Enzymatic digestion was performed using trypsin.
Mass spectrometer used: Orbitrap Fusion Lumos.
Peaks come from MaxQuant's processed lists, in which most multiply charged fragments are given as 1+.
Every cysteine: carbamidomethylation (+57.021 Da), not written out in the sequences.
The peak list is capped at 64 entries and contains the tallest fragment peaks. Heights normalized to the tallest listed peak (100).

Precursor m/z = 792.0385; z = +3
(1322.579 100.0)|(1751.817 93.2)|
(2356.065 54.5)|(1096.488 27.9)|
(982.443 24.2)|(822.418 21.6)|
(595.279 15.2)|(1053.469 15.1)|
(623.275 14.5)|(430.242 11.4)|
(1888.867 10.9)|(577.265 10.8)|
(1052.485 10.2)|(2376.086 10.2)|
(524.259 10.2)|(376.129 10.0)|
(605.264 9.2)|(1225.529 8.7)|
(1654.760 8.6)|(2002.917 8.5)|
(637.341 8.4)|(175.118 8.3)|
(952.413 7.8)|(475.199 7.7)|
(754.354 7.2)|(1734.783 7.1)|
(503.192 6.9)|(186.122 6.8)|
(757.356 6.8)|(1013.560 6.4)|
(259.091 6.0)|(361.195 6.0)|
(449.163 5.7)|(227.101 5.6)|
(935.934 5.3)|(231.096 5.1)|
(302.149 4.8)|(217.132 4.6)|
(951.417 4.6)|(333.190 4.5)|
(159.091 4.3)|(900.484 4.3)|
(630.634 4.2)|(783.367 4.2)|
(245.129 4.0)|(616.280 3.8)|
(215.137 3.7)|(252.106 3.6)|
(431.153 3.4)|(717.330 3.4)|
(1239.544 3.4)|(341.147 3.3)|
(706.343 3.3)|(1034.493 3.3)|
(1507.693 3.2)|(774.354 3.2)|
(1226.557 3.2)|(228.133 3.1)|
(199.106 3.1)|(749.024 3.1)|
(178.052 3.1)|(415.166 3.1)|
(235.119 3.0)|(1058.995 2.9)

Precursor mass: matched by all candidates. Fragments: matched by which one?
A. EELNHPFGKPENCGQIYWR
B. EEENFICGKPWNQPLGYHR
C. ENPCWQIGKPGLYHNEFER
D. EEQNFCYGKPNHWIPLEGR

A

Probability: 0.99
Annotation: 159.09 imm W; 175.12 y1; 186.12 int(GK); 199.11 int(PE-CO); 217.13 int(PF-CO); 227.10 int(PE); 228.13 int(LN); 231.10 a2; 245.13 int(PF); 252.11 int(NH); 259.09 b2; 302.15 int(PFG); 333.19 int(FGK); 361.20 y2; 430.24 int(PFGK); 524.26 y3; 595.28 a5; 605.26 b5-H2O; 623.28 b5; 637.34 y4; 717.33 y11-NH3^2; 749.02 y18^3; 754.35 y12^2; 822.42 y6; 935.93 y15-H2O^2; 982.44 y7; 1034.49 b9-H2O; 1096.49 y8; 1225.53 y9; 1322.58 y10; 1507.69 y12; 1654.76 y13; 1734.78 y14-NH3; 1751.82 y14; 1888.87 y15; 2002.92 y16